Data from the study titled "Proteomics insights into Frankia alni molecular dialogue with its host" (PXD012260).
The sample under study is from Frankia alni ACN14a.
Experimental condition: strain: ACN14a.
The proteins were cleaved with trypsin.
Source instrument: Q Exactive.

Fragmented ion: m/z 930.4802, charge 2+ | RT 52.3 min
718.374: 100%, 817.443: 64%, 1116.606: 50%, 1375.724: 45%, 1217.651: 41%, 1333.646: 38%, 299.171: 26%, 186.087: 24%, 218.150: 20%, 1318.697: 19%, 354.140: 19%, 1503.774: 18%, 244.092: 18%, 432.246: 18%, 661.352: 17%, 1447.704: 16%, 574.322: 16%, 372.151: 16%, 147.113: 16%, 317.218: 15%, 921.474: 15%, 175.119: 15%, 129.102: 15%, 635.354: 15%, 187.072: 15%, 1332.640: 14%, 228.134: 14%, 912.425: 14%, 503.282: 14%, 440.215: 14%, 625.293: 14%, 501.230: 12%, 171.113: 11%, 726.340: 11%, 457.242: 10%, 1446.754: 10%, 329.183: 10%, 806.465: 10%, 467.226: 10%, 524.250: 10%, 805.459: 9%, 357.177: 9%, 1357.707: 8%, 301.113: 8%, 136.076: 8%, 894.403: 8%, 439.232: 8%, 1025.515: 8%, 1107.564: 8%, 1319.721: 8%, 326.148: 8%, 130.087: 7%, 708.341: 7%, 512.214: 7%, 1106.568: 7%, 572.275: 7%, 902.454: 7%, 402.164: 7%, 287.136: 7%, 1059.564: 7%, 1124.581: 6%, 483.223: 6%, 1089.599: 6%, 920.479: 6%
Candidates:
- IGGEGAGTTWLVGSAADVAK: 99%
Monoisotopic mass: 1858.9425 Da; Error: +1.8 ppm; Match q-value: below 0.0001; Protein match: Alkanesulfonate monooxygenase (ssuD, Q0RHF4); Residues: 299-318; Taxon: Frankia alni; Measured neutral mass: 1858.946 Da; Stretches of unproven order: I1-G2, W10-L11
Explained peaks: y1-H2O 129.102, y1-NH3 130.087, y1 147.113, b2 171.113, internal GE 187.072, y2 218.150, b3 228.134, internal GGE 244.092, internal GAGT 287.136, internal GGEG 301.113, y3 317.218, a4 329.183, b4 357.177, y4 432.246, b6-H2O 467.226, y5 503.282, b7-H2O 524.250, y6 574.322, b8-H2O 625.293, y7 661.352, y8 718.374, b9-H2O 726.340, y9 817.443, b10-H2O 912.425, p-H2O²⁺ 921.474, b11-H2O 1025.515, y11 1116.606, b12-H2O 1124.581, y12 1217.651, y13 1318.697, y14-H2O 1357.707, y14 1375.724, y15 1446.754, y16 1503.774
Probably mixed in: ANLLNPEADDAVPYVTR/2 at m/z 929.47, with y1 175.119, b2 186.087, b3 299.171, y5 635.354, y7 805.459, y8 920.479, y12 1332.640